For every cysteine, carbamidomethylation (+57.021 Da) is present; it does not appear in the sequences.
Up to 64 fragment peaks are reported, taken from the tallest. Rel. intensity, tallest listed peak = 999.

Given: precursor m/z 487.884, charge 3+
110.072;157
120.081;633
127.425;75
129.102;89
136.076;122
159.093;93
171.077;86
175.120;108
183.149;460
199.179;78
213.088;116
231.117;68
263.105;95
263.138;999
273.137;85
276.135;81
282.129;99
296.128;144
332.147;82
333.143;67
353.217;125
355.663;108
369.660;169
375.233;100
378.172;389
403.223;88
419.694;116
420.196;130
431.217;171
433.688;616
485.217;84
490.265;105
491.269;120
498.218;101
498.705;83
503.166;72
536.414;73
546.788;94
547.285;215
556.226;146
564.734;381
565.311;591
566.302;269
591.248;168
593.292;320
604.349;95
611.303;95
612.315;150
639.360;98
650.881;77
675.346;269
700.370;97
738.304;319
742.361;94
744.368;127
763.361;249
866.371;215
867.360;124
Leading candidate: HGHVCFQFDAPF
Estimated confidence: 0.99
PTMs: only the fixed ones | Chemical formula: C68H88N18O17S | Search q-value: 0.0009 | Taxon: Rattus norvegicus | Neutral mass: 1460.630 Da | Peptide ends: one end was not made by the enzyme | Order taken from the database: H1-H3, F8-D9, P11-F12
Peak labels:
| m/z | ion |
|---|---|
| 263.138 | y2 |
| 120.081 | imm(F) |
| 433.688 | b7^2+ |
| 564.734 | b9^2+ |
| 738.304 | b6 |
| 866.371 | b7 |
| 431.217 | b4 |
| 369.660 | b6^2+ |
| 591.248 | b5 |
| 110.072 | imm(H) |
| 556.226 | b9-NH3^2+ |
| 296.128 | b5^2+ |
| 498.218 | b8-H2O^2+ |
| 263.105 | internal FD |
| 498.705 | b8-NH3^2+ |
| 332.147 | b3 |
| 276.135 | internal FQ |

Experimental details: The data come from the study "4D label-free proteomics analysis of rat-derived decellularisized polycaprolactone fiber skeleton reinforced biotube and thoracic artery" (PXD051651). The sample was taken from Rattus norvegicus. Experimental condition: material: decellularized polycaprolactone fiber reinforced biotube. Enzymatic digestion was performed using trypsin. The instrument in this experiment was Orbitrap Fusion; ions were fragmented by HCD.